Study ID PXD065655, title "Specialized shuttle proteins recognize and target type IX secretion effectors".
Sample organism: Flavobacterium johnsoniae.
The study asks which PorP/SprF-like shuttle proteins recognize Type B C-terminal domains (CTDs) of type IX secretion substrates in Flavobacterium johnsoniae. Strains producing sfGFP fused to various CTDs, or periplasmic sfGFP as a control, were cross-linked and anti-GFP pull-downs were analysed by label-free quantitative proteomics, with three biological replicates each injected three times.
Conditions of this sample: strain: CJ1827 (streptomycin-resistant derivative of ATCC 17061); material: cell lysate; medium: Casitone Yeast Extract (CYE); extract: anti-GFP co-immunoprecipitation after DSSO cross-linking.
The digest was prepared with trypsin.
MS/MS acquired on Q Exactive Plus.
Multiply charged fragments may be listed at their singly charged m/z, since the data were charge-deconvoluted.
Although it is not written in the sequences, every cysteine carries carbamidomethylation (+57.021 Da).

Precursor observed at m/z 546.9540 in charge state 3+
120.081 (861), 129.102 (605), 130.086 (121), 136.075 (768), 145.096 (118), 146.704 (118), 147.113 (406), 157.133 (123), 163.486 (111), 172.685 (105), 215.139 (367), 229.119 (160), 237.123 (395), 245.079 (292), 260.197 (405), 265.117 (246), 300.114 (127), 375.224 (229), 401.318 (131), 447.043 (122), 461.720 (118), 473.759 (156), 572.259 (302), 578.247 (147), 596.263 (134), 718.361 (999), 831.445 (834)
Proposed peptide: TYTTELVLDEVDIK
Assignment confidence: 0.99
Other contenders: none close
Modifications: none
Chemical formula: C73H119N15O27
Precursor error: +0.1 ppm
Bonds covered: 6 of 13
Protein's organism: Flavobacterium johnsoniae
Order taken from the database: T1-Y2, T3-V7, D9-V11
Peak labels: y6 = 718.36, y7 = 831.45, imm. Y = 136.08, y1-H2O = 129.10, y1 = 147.11, y2 = 260.20, a2 = 237.12, DE internal = 245.08, b2 = 265.12, y3 = 375.22, LD internal = 229.12, b5-H2O = 578.25, y1-NH3 = 130.09